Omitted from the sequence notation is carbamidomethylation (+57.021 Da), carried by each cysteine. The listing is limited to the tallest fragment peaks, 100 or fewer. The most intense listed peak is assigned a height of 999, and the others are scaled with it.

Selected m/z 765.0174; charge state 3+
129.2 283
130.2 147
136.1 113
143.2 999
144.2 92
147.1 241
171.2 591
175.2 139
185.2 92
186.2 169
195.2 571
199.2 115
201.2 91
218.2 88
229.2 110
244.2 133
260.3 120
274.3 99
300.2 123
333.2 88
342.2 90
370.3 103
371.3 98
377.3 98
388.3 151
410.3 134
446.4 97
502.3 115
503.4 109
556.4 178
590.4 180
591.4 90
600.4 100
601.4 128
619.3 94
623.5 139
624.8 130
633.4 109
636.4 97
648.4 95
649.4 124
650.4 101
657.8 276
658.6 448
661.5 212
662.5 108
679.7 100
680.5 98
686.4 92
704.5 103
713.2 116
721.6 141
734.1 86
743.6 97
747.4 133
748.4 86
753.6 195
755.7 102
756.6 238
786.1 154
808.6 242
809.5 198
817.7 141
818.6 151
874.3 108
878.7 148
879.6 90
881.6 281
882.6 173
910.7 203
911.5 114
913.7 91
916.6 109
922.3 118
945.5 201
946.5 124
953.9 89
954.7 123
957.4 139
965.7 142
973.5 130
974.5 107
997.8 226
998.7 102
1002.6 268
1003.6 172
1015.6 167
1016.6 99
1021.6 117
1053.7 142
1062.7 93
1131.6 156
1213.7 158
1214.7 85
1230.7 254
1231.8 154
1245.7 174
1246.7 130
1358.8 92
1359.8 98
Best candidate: AVESSGQEM(ox)LNEGHFASDQIK (prob. 0.99)
Monoisotopic mass: 2292.0328 Da | Matched intensity: 33% | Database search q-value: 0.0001 | Neutral mass: 2292.030 Da
Peaks accounted for: y1+ +K (147.1); y2+ +I (260.3); y3+ +Q (388.3); y4+ +D (503.4); y5+ +S (590.4); y6+ +A (661.5); y8+ +HF (945.5); y9+ +G (1002.6); y10+ +E (1131.6); y11+ +N (1245.7); y11++ (623.5); y12+ +L (1358.8); y13++ +M(ox) (753.6); y16++ +GQE (910.7); y18++ +SS (997.8); b2+ +AV (171.2); b3+ +E (300.2); b14++ (743.6); a2+ (143.2); y5+ isotope (591.4); y6+ isotope (662.5); y8+ isotope (946.5); y9+ isotope (1003.6); y11+ isotope (1246.7); y12+ isotope (1359.8)

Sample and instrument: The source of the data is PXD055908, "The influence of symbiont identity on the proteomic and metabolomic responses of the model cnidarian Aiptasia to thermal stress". Species of origin: Exaiptasia diaphana. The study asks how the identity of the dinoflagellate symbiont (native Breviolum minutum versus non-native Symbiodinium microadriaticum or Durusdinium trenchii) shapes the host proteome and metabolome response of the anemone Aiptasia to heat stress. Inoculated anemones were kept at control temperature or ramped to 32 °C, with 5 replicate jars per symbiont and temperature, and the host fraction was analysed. Conditions of this sample: material: host tissue fraction (symbionts removed). Digestion of the proteins employed trypsin. The instrument in this experiment was Orbitrap Fusion Lumos; ions were fragmented by HCD. Fragment masses are of low resolution, good to about 0.5 m/z.